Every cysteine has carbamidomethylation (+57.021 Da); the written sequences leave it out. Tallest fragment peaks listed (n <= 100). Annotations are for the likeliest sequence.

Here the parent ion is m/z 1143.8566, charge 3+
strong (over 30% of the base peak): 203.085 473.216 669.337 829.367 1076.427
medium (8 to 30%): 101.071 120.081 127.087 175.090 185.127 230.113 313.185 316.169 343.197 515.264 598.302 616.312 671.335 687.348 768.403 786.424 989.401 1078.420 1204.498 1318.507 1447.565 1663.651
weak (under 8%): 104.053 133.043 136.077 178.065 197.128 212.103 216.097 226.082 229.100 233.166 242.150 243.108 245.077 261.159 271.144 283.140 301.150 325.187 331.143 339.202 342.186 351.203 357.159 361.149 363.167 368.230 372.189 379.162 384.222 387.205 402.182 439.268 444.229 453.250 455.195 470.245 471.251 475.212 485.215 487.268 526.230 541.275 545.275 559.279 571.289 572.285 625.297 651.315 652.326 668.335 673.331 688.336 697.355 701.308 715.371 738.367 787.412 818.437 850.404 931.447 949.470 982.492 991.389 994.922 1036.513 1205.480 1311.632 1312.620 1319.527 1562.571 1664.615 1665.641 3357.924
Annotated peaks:
ion	m/z
y_1 +R[Label:13C(6)15N(4)]	185.127
y_2 +Q	313.185
y_3 +C	473.216
y_4 +V	572.285
y_5 +P	669.337
y_6 +C	829.367
y_7 +C	989.401
y_8 +S	1076.427
y_9 +Q	1204.498
y_11 +EN	1447.565
y_13 +TD	1663.651
b_2 +AM	203.085
b_3 +L	316.169
b_4 +A	387.205
b_5 +G	444.229
b_6 +A	515.264
b_7 +T	616.312
b_8 +A	687.348
b_9 +V	786.424
b_10 +Y	949.470
b_11 +S	1036.513
b_13 +QF	1311.632
y_16-NH3^2	994.922
b_7-H2O	598.302
b_9-H2O	768.403
a_2	175.090
a_6	487.268
int(PV)	197.128
int(TQ-H2O)	212.103
int(SQ)	216.097
int(TQ)	230.113
int(FI-CO)	233.166
int(QL)	242.150
int(NQ)	243.108
int(DE)	245.077
int(FI)	261.159
int(AGAT)	301.150
int(ITQ-H2O)	325.187
int(ITQ)	343.197
int(CPV)	357.159
int(YSQ-H2O)	361.149
int(SQF)	363.167
int(YSQ)	379.162
int(PVCQ)	485.215
int(YSQF)	526.230
immonium Q	101.071
immonium M	104.053
immonium F	120.081
immonium C(cam)	133.043
immonium Y	136.077
Peptide: AMLAGATAVYSQFITQLTDENQSCCPVCQR[Label:13C(6)15N(4)]
P(correct): 0.99
Molecular formula: C136[13C]6H227N37[15N]4O49S4
Monoisotopic mass: 3428.5497 Da
Precursor mass error: -0.5 ppm
Intensity explained: 75%
Bond coverage: 22 of 29
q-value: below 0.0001
From protein: DNA repair protein RAD50 (RAD50, Q92878)
Protein's organism: Homo sapiens
Order not fixed by the main ion series: A1-M2, Q12-F13, I14-L17, T18-D19, E20-N21

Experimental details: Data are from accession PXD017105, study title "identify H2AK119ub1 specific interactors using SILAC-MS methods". This one is from Homo sapiens. Recorded for this sample: strain: HEK293T; material: nuclear extract pull-down; extract: mononucleosome pull-down, in-gel digest; bait: H2AK119ub1 mononucleosome and unmodified H2A mononucleosome mixed. Cleaved with trypsin. Data were collected with HCD fragmentation on Q Exactive.